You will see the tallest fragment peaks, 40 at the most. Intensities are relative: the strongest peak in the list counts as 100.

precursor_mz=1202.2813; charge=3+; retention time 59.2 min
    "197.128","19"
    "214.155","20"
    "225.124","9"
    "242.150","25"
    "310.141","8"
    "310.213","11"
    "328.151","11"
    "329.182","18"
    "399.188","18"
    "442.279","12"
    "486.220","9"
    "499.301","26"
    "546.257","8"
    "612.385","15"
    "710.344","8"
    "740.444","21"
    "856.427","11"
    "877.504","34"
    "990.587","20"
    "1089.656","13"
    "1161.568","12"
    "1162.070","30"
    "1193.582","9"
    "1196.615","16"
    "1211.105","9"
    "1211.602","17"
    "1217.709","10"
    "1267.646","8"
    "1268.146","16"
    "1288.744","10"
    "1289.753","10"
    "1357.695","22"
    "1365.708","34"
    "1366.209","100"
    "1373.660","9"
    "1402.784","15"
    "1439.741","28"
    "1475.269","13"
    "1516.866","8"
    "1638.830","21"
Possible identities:
1) QLSPTEAFPVLVGDM(+15.99)DNSGS(+27.99)LNAQVIHQLGPGLR - tentative
2) QLSPTEAFPVLVGDM(+15.99)DNS(+27.99)GSLNAQVIHQLGPGLR - tentative
Protein match: Mitochondrial import receptor subunit TOM40 homolog (TOMM40, O96008); Location: 140-173; Taxon: Homo sapiens; Precursor neutral mass: 3603.822 Da
Peak identities, assuming the first: 197.128 is int(PV) | 214.155 is a2 | 225.124 is b2-NH3 | 242.150 is b2 | 310.141 is int(PTE-H2O) | 310.213 is int(PVL) | 328.151 is int(PTE) | 329.182 is b3 | 399.188 is int(PTEA) | 442.279 is y4 | 499.301 is y5 | 546.257 is int(PTEAF) | 612.385 is y6 | 710.344 is b7-NH3 | 740.444 is y7 | 856.427 is b8-H2O | 877.504 is y8 | 990.587 is y9 | 1089.656 is y10 | 1162.070 is y22^2 | 1196.615 is precursor-NH3^3 | 1211.602 is y23^2 | 1217.709 is y11 | 1268.146 is y24^2 | 1288.744 is y12 | 1289.753 is y12 iso1 | 1357.695 is y26-NH3^2 | 1366.209 is y26^2 | 1402.784 is y13 | 1439.741 is y27^2 | 1475.269 is y28^2 | 1638.830 is y31^2

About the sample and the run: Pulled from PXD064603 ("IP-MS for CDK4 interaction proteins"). This sample is of Homo sapiens origin. The sample: strain: HEK-293T; material: cells; genotype: Flag empty vector; treatment: anti-Flag immunoprecipitation; time: 48 h after transfection; extract: Flag M2-agarose pull-down, SDS-PAGE. Digestion was done with trypsin. MS instrument: Orbitrap Fusion Lumos | fragmentation: HCD.